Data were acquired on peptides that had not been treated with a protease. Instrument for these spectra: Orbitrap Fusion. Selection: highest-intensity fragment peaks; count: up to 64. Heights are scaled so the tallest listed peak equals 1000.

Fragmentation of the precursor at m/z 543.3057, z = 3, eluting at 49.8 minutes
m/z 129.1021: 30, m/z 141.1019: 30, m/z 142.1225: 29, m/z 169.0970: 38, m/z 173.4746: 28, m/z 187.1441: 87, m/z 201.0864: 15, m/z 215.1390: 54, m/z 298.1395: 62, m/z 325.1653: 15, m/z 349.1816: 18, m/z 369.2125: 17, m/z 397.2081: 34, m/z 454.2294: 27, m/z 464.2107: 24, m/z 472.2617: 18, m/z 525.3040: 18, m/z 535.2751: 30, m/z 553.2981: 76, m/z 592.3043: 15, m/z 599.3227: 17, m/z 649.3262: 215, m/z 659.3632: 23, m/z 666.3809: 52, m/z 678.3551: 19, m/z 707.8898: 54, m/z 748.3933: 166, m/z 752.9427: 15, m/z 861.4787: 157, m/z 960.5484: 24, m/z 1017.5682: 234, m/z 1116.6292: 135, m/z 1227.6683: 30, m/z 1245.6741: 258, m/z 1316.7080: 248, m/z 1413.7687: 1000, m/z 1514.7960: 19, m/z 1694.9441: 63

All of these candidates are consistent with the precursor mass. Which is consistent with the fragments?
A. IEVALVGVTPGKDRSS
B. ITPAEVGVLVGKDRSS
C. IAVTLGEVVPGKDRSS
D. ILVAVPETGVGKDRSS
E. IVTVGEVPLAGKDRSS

Option B, ITPAEVGVLVGKDRSS. How many b and y ions does each candidate match? 6 for A, 15 for B, 6 for C, 7 for D and 6 for E.

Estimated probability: 99%
Assignments: 141.10 int(PA-CO) | 169.10 int(PA) | 187.14 a2 | 201.09 int(AE) | 215.14 b2 | 298.14 int(PAE) | 325.17 y6++ | 349.18 y3 | 397.21 int(PAEV) | 454.23 int(PAEVG) | 464.21 y4 | 472.26 y9-NH3++ | 553.30 int(PAEVGV) | 592.30 y5 | 649.33 y6 | 748.39 y7 | 861.48 y8 | 960.55 y9 | 1017.57 y10 | 1116.63 y11 | 1227.67 y12-H2O | 1245.67 y12 | 1316.71 y13 | 1413.77 y14 | 1514.80 y15